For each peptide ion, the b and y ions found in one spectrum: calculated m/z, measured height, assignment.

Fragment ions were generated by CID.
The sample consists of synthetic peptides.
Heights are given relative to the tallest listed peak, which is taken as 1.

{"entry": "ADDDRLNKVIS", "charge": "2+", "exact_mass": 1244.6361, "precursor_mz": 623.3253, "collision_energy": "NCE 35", "peak_mz": [219.1339,415.2664,417.1252,446.2973,464.7278,472.7798,514.2620,530.2933,560.3402,570.8040,573.2263,587.8068,686.3104,800.3533,829.5254,928.4483,1027.5167], "intensity": [0.050,0.050,0.020,0.030,0.130,0.250,0.760,0.320,0.020,1.000,0.050,0.030,0.050,0.180,0.040,0.260,0.160], "annotation": ["y2","y7++","b4","y4","b8++","y8++","b9++","y9++","y5","b10++","b5","y10++","b6","b7","y7","b8","b9"]}

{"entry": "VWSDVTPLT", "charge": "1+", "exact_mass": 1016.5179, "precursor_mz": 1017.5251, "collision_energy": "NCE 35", "peak_mz": [330.2024,431.2500,488.2140,530.3184,587.2824,645.3454,688.3301,732.3774,785.3828,898.4669], "intensity": [0.090,0.250,0.100,0.010,0.080,0.020,1.000,0.080,0.040,0.630], "annotation": ["y3","y4","b4","y5","b5","y6","b6","y7","b7","b8"]}

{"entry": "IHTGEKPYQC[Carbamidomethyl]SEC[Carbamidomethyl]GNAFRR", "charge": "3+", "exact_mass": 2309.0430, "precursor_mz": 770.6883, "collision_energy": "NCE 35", "peak_mz": [251.1503,352.1979,440.7140,538.2620,628.7666,663.3685,666.3569,692.7959,720.3900,822.8539,824.3481,886.9014,951.4227,979.9334,1009.4632,1030.4573,1068.4729,1096.4952], "intensity": [0.080,0.030,0.030,0.030,0.010,0.020,0.030,0.020,0.020,0.190,0.040,0.120,0.040,0.390,0.010,1.000,0.020,0.010], "annotation": ["b2","b3","y7++","b5","y10++","y5","b6","y11++","y6","y13++","b14++","y14++","y15++","y16++","y8","y17++","b18++","y9"]}

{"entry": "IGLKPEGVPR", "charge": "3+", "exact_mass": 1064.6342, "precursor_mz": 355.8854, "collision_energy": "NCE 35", "peak_mz": [171.1128,272.1717,391.7296,428.2616,448.2716,476.7823,654.3569], "intensity": [0.020,0.040,0.020,0.010,0.130,1.000,0.050], "annotation": ["b2","y2","y7++","y4","y8++","y9++","y6"]}

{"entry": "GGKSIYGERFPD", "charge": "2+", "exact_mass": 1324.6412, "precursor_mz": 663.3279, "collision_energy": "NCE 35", "peak_mz": [231.0975,243.1452,303.6659,330.1772,360.6692,378.1660,396.6980,443.2613,474.7485,498.7429,534.2671,542.2589,548.2827,596.8091,606.3246,634.8171,720.3311,792.3887,883.3945,948.4897,996.4785,1083.5105,1095.5582], "intensity": [0.120,0.060,0.010,0.100,0.010,0.060,0.020,0.270,0.040,0.010,0.290,0.010,0.200,0.430,0.640,0.120,0.710,0.090,1.000,0.130,0.310,0.540,0.320], "annotation": ["y2","b3","b6++","b4","y6++","y3","b8++","b5","b9++","y8++","y4","y9++","b10++","b11++","b6","y11++","y6","b8","y7","b9","y8","y9","b10"]}